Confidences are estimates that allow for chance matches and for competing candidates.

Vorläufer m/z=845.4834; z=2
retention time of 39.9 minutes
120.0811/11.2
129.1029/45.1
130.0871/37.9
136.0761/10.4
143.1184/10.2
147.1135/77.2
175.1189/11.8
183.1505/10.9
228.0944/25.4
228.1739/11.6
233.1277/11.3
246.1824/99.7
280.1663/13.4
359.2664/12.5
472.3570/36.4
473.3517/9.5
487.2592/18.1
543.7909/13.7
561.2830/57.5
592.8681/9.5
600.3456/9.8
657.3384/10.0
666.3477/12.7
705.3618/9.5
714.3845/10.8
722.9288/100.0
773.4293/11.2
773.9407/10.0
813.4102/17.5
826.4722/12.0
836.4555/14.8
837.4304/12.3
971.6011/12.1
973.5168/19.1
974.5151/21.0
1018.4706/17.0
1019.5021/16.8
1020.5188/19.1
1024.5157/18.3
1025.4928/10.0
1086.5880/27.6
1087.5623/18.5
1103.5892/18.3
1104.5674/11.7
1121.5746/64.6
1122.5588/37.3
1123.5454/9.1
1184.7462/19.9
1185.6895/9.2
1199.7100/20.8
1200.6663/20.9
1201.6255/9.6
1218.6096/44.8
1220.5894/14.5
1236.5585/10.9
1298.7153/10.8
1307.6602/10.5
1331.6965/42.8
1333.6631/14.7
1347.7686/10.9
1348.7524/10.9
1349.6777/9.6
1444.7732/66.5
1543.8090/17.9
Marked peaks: 147.1135 (y(1)), 246.1824 (y(2)), 359.2664 (y(3)), 472.3570 (y(4)), 971.6011 (y(8)), 1184.7462 (y(11)), 592.8681 (y(11) 2+), 1347.7686 (y(12)), 722.9288 (y(13) 2+), 974.5151 (b(10)), 1103.5892 (b(11)), 1218.6096 (b(12)), 1331.6965 (b(13)), 666.3477 (b(13) 2+), 1444.7732 (b(14)), 1543.8090 (b(15)), 129.1029 (y(1)-H2O), 130.0871 (y(1)-NH3), 228.1739 (y(2)-H2O), 228.0944 (b(3)-H2O), 657.3384 (b(13)-H2O 2+), 714.3845 (b(14)-NH3 2+), 836.4555 (precursor-H2O 2+), 136.0761 (Imm-Y)
Rank 1: GSTPYGGVK[Methyl]LEDLIVK 0.60 / GSTPYGGVKLE[Methyl]DLIVK 0.25
Same sequence; the site is what is uncertain.
From protein: Acetyl-CoA acetyltransferase, mitochondrial (ACAT1, P24752) | Location: 166-181 | Species: Homo sapiens | Observed mass: 1688.952 Da

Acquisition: Sample from Homo sapiens. Conditions of this sample: material: kidney biopsy, formalin-fixed paraffin-embedded; clinical group: focal segmental glomerulosclerosis (children). Protease used: trypsin. Acquisition: HCD on Q Exactive HF.